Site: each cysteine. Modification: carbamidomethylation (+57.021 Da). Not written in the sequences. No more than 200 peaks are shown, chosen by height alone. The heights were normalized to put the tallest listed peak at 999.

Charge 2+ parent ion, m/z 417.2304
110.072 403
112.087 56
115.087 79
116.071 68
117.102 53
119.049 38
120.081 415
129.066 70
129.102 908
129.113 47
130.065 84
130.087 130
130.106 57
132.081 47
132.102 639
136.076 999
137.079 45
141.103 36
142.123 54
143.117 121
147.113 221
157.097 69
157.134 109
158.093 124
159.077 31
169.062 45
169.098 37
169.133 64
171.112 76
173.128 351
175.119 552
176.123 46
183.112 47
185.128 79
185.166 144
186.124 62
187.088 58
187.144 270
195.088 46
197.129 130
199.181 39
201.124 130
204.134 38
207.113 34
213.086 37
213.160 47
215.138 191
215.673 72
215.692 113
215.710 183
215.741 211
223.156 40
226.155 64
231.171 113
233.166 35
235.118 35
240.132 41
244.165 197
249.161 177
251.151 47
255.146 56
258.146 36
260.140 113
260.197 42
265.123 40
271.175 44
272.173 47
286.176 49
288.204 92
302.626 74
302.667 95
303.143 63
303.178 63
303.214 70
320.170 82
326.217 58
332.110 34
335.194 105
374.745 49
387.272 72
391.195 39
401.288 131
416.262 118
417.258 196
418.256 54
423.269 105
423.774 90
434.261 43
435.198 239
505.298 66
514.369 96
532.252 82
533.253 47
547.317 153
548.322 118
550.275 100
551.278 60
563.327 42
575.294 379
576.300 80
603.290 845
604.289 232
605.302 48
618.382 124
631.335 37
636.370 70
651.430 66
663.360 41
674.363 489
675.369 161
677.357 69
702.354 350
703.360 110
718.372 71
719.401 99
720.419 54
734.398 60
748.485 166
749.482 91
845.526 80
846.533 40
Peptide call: YRDPAVL
Match confidence: highly likely
Elemental formula: C38H60N10O11
Error: +2.3 ppm
Cleavages seen: 5 of 6
Order not shown by the fragments: Y1-R2
Peaks accounted for:
112.087 Imm-R-NH3
129.113 Imm-R
132.102 y1
136.076 Imm-Y
137.079 Imm-Y iso1
213.160 y2-H2O
231.171 y2
303.143 b2-NH3
320.170 b2
435.198 b3
532.252 b4
533.253 b4 iso1
575.294 a5
576.300 a5 iso1
603.290 b5
604.289 b5 iso1
674.363 a6
675.369 a6 iso1
702.354 b6
703.360 b6 iso1

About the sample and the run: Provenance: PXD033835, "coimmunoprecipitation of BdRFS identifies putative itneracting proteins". Taxonomy: Brachypodium distachyon. Experimental condition: material: leaf; health: healthy; extract: co-immunoprecipitation eluate, in-gel trypsin digest. Proteins were proteolysed with trypsin. MS2 spectra: HCD, acquired on Q Exactive HF.